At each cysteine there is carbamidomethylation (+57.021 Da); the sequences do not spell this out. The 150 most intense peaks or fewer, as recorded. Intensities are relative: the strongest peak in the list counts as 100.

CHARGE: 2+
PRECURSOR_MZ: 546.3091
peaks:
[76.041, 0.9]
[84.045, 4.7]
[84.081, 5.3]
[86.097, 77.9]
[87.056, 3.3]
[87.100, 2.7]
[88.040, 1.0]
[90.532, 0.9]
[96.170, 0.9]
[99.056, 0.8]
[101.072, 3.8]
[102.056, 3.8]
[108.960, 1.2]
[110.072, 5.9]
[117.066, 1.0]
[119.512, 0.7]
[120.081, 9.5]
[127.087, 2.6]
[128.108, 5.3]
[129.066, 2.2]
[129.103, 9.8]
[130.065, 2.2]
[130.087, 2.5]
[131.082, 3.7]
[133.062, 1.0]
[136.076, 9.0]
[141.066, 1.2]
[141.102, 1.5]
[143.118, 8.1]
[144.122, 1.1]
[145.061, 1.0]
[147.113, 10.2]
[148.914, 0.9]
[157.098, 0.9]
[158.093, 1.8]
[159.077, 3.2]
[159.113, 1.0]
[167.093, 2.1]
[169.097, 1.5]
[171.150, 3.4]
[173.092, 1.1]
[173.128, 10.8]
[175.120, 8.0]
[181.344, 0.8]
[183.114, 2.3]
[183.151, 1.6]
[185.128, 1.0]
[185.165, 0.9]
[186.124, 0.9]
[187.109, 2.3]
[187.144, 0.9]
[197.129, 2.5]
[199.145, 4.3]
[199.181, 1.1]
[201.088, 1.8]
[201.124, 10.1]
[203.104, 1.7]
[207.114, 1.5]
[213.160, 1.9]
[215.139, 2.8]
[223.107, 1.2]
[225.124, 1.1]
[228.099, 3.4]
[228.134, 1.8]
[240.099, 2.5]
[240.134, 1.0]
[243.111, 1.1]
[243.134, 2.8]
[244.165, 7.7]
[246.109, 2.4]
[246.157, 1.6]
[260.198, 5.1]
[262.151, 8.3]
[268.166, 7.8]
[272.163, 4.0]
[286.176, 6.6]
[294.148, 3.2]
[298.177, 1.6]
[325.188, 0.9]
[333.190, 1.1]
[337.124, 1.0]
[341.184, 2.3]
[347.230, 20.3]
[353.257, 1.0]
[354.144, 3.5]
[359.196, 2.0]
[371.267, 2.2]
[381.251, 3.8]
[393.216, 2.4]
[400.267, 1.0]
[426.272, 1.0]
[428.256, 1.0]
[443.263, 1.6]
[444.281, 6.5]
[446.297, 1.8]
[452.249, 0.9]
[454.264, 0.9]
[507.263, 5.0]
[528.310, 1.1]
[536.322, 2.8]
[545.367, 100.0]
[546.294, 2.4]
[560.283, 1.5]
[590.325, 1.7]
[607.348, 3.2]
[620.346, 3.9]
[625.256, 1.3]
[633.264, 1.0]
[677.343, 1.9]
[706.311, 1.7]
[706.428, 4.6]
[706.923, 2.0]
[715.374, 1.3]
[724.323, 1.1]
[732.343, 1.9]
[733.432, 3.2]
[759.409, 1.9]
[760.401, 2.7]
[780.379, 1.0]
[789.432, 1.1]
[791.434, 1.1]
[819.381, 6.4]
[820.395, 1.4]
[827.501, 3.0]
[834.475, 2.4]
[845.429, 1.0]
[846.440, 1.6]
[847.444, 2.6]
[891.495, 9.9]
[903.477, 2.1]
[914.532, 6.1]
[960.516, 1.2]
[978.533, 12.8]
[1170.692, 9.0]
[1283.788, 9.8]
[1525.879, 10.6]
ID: ISGTLLNVM[+15.9949]K
How sure: confident, 99%
Modified residues: oxidation on M9
Molecular formula: C47H86N12O15S
Monoisotopic mass: 1090.6056 Da
Precursor error: -1.8 ppm
Matched intensity: 34%
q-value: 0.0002
Taxon: Pseudomonas aeruginosa
Annotation: 147.113 y(1) +K, 294.148 y(2) +M[+15.9949], 393.216 y(3) +V, 507.263 y(4) +N, 620.346 y(5) +L, 733.432 y(6) +L, 834.475 y(7) +T, 891.495 y(8) +G, 978.533 y(9) +S, 201.124 b(2) +IS, 359.196 b(4) +GT, 129.103 y(1)-H2O, 130.087 y(1)-NH3, 443.263 y(4)-CH4SO, 827.501 y(8)-CH4SO, 914.532 y(9)-CH4SO, 960.516 y(9)-H2O, 183.114 b(2)-H2O, 240.134 b(3)-H2O, 341.184 b(4)-H2O, 454.264 b(5)-H2O, 173.128 a(2), 228.099 int(SGT-H2O), 246.109 int(SGT), 272.163 int(GTL), 84.081 K-NH3 immonium, 86.097 L/I immonium, 87.056 N immonium, 87.100 L/I immonium iso1

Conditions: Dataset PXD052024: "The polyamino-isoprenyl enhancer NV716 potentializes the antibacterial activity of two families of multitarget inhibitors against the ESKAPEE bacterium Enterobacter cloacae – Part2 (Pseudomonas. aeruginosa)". The sample material stems from Pseudomonas aeruginosa BWHPSA046. Sample conditions: strain: PAO1; material: total cell lysate; extract: streptavidin enrichment of desthiobiotin-clicked proteins. Enzyme used for proteolysis: trypsin. Measured on Q Exactive Plus. Fragment m/z values are singly charged equivalents where a charge could be assigned, and as recorded otherwise.